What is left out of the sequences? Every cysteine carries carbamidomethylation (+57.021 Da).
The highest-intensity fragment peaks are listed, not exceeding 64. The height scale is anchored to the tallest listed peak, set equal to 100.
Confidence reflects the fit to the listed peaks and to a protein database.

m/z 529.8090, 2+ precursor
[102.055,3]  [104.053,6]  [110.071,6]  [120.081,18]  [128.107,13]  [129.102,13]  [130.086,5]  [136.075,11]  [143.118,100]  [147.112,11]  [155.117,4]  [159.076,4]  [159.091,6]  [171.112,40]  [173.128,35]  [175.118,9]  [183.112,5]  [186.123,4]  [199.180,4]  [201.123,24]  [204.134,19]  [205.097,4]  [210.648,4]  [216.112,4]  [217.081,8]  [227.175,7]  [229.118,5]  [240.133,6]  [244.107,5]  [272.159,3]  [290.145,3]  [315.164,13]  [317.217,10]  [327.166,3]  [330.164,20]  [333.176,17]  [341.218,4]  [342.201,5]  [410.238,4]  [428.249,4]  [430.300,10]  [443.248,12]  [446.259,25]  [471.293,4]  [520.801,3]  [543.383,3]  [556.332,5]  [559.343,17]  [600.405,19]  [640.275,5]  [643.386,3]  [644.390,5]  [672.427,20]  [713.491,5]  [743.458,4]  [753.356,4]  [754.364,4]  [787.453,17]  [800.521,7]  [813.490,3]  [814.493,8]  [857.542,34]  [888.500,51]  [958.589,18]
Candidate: AVTDLLLEGK
ID confidence: very strong
Modifications: none
Formula: C47H83N11O16
Monoisotopic mass: 1057.6019 Da
Share of listed intensity explained: 56%
Backbone bonds with an ion: 8 of 9
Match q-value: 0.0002
Protein: Histidine ammonia-lyase (LOC116301405, A0A6P8IIF0)
Position in protein: 607-616
Observed mass: 1057.603 Da
Order not fixed by the main ion series: A1-V2
Explained peaks: y1 +K = 147.112, y2 +G = 204.134, y3 +E = 333.176, y4 +L = 446.259, y5 +L = 559.343, y6 +L = 672.427, y7 +D = 787.453, y8 +T = 888.500, b2 +AV = 171.112, b3 +T = 272.159, y1-H2O = 129.102, y1-NH3 = 130.086, y2-H2O = 186.123, y3-H2O = 315.164, y4-H2O = 428.249, a2 = 143.118, p-H2O(2+) = 520.801, internal LL-CO = 199.180, internal TD = 217.081, internal LL = 227.175, internal DL = 229.118, internal TDL = 330.164, internal DLL = 342.201, internal TDLL = 443.248, imm E = 102.055
Further peaks fit a co-eluting peptide: VTGSIGLLGIK [z=2] - b2 = 201.123, y3 = 317.217, y4 = 430.300, y5 = 543.383, y6 = 600.405, y7 = 713.491, y8 = 800.521, y9 = 857.542, y10 = 958.589

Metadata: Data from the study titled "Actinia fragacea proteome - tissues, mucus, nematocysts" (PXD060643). The biological source of the sample is Actinia fragacea. Recorded for this sample: material: nematocysts; extract: SDT buffer protein extract, trypsin digest. The proteins had been digested by trypsin. The measurements were made on Q Exactive HF.